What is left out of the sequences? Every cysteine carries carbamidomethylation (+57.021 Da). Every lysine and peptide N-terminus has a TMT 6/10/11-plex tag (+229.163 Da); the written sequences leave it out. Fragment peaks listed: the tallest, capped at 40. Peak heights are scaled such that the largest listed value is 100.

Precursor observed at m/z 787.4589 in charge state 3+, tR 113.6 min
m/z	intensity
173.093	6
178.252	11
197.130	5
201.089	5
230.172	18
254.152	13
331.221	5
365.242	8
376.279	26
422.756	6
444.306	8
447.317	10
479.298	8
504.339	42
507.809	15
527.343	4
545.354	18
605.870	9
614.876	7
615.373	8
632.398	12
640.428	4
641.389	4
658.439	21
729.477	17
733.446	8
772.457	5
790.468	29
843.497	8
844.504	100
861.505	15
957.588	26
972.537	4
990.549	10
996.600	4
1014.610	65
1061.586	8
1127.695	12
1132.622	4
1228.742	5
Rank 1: TLTLADLGLTAAEAGTQGAK
Estimated confidence: very high
Calculated monoisotopic mass: 2359.3364 Da; Precursor mass error: +7.8 ppm; Share of listed intensity explained: 86%; Protein's organism: Desulfitobacterium hafniense
Fragment matches: {"844.504": "b6", "1014.610": "b8", "504.339": "y3", "790.468": "y6", "376.279": "y1", "957.588": "b7", "658.439": "b4", "230.172": "tag ion", "545.354": "b3", "729.477": "b5", "861.505": "y7", "1127.695": "b9", "632.398": "y4", "990.549": "y8", "447.317": "y2", "615.373": "y4-NH3", "733.446": "y5", "843.497": "y7-H2O", "1061.586": "y9", "444.306": "b2", "173.093": "internal-TA", "772.457": "y6-H2O", "201.089": "internal-AE", "331.221": "b1", "1228.742": "b10", "972.537": "y8-H2O", "1132.622": "y10", "527.343": "b3-H2O", "996.600": "b8-H2O", "640.428": "b4-H2O"}

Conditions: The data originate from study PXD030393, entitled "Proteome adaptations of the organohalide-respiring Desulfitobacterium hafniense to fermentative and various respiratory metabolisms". The specimen is from Desulfitobacterium hafniense DCB-2. Conditions of this sample: strain: DCB-2; material: cells; extract: OFF-Gel peptide fraction; fraction: 01. Proteolysis was carried out with trypsin. Acquired on Orbitrap Fusion Lumos with HCD.